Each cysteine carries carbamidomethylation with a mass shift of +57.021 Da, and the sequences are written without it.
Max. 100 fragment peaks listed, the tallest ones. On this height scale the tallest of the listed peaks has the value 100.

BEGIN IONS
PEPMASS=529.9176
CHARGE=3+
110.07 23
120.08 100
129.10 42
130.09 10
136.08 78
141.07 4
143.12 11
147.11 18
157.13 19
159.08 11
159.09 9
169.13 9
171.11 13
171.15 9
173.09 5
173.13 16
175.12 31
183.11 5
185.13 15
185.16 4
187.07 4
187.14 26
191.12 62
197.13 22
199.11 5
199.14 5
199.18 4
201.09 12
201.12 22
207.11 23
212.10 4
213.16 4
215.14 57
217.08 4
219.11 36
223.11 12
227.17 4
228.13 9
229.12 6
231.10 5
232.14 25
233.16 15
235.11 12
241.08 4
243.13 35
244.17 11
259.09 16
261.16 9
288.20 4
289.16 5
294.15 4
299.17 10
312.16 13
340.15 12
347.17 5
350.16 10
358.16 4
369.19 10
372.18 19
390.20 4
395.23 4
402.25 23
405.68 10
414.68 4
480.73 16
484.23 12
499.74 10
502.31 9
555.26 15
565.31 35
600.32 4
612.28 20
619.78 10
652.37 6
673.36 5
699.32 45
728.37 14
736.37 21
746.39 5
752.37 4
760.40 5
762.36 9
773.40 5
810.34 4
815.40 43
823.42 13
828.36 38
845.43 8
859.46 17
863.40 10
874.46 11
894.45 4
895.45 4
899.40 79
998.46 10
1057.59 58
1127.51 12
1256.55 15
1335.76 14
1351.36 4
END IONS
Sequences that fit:
1) AFLEEVAESGAHDGR, probability 99%
Modified residues: none; Chemical formula: C67H102N20O25; Monoisotopic mass: 1586.7325 Da; Share of listed intensity explained: 38%; Cleavages seen: 13 of 14; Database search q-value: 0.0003; Precursor neutral mass: 1586.731 Da; Order not shown by the fragments: A1-F2
Matched peaks: 110.07 Imm-H; 120.08 Imm-F; 175.12 y1; 191.12 a2; 219.11 b2; 232.14 y2; 340.15 internal EEV-18; 347.17 y3; 350.16 y7^2+; 358.16 internal EEV; 372.18 internal LEE; 405.68 y8-18^2+; 414.68 y8^2+; 484.23 y4; 499.74 y10^2+; 555.26 y5; 612.28 y6; 619.78 y12-18^2+; 699.32 y7; 760.40 b7; 810.34 y8-18; 828.36 y8; 899.40 y9; 998.46 y10; 1127.51 y11; 1256.55 y12

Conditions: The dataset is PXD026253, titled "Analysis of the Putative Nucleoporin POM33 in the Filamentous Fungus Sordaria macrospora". The biological source of the sample is Sordaria macrospora. Conditions of this sample: material: mycelium; medium: biomalt maize medium (BMM), liquid; time: 3 days growth; extract: anti-TagRFP-T pulldown, in-gel tryptic digest. Protease for the digest: trypsin. Mass spectrometer used: Q Exactive HF. The software merged each recognised isotope cluster into one peak at charge 1.